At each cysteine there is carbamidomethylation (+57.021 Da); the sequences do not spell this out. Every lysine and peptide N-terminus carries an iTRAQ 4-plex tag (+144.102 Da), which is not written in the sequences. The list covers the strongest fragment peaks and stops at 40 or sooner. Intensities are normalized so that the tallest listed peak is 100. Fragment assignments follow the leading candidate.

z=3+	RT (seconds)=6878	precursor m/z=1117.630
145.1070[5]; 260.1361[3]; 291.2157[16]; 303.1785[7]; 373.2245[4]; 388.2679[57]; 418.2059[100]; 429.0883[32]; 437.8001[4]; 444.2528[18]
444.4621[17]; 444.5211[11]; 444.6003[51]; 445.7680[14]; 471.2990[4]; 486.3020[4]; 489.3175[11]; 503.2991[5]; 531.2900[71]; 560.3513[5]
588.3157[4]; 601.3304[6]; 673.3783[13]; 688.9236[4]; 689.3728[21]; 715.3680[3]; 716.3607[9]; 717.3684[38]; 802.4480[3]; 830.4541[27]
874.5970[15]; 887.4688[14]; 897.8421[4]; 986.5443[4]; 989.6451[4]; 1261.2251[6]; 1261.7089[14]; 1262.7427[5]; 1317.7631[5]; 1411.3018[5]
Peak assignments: 291.2157 y_1 +K | 388.2679 y_2 +P | 489.3175 y_3 +T | 874.5970 y_5 +KL | 437.8001 y_5++ | 688.9236 y_8++ +KDD | 1261.2251 y_19++ | 1317.7631 y_20++ +L | 303.1785 b_2 +GT | 418.2059 b_3 +D | 531.2900 b_4 +L | 717.3684 b_5 +W | 830.4541 b_6 +L | 887.4688 b_7 +G | 986.5443 b_8 +V | 471.2990 y_3-H2O | 503.2991 a_4 | 689.3728 a_5 | 802.4480 a_6 | 145.1070 cleaved tag | 1261.7089 y_19++ 13C
Interpretation: GTDLWLGVDALGLNIYEKDDKLTPK
Confidence in the match: very strong
Other candidates: -
Molecular formula: C142[13C]12H248N34[15N]4O44
Intensity explained: 67%
Bonds covered: 12 of 24
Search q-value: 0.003
Organism: Homo sapiens
Measured neutral mass: 3349.868 Da
Order taken from the database: G1-T2, D9-E17, K18-D20, K21-L22

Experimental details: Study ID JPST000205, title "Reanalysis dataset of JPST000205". Organism(s): Homo sapiens. Quantitative proteomics comparing a metastatic clone of the colorectal cancer cell line HCT116 with its non-metastatic parent clone. Samples were iTRAQ 4-plex labelled (metastatic: 116/117. iTRAQ 4-plex labelled peptides from HCT116 clones, SCX fractionation, reversed-phase LC-MS/MS on LTQ Orbitrap Velos with HCD (and CID) fragmentation. Experimental condition: strain: HCT116; material: cells; health: colorectal cancer; itraq mix: metastatic clone (116, 117) vs non-metastatic parent clone (114, 115). For digestion, trypsin was used. The measurements were made on LTQ Orbitrap Velos.